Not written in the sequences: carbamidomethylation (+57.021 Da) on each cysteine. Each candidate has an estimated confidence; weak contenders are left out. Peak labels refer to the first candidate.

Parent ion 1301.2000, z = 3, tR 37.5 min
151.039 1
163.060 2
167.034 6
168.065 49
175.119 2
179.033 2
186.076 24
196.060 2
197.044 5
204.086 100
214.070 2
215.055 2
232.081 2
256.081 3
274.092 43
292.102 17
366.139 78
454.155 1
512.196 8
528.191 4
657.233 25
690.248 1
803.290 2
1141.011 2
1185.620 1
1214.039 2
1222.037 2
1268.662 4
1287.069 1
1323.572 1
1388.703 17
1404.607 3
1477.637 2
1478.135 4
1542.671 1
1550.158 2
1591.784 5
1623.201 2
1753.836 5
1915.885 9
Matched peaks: nothing assigned
Hits: unidentified

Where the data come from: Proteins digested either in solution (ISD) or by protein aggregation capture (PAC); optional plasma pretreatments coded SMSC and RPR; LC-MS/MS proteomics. Protease: trypsin. The spectra were recorded with HCD fragmentation.